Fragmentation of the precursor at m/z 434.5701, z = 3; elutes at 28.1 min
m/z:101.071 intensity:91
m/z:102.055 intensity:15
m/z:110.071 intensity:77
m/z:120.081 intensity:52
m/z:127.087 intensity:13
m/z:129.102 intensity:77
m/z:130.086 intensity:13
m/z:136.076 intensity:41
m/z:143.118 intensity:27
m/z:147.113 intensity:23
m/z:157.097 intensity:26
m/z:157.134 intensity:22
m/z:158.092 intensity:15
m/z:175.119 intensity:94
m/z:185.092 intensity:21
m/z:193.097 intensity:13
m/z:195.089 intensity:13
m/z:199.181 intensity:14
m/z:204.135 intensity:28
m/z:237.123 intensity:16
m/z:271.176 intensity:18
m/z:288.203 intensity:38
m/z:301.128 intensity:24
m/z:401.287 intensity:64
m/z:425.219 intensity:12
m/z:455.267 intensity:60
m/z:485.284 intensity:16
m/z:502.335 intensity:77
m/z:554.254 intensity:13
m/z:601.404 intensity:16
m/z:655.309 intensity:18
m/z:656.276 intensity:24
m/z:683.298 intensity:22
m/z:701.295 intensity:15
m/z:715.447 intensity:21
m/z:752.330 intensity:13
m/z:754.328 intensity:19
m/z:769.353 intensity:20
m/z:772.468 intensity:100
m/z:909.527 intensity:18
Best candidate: (cam)-ATYHGNVTLLR, fair
Neutral mass: 1300.688 Da
Fragment ions: [(772.47, "y7"), (175.12, "y1"), (101.07, "a1"), (110.07, "Imm-H"), (502.34, "y4"), (401.29, "y3"), (455.27, "y8^2"), (136.08, "Imm-Y"), (288.20, "y2"), (301.13, "int. YH"), (715.45, "y6"), (909.53, "y8"), (271.18, "y2-NH3"), (601.40, "y5"), (158.09, "y1-NH3"), (701.30, "b6"), (195.09, "int. HG")]

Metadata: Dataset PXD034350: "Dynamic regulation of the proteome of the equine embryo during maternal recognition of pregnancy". Organism: Equus caballus. Sample conditions: material: embryo (conceptus). The sample was digested using trypsin. Fragment spectra were generated by HCD and measured on Q Exactive HF.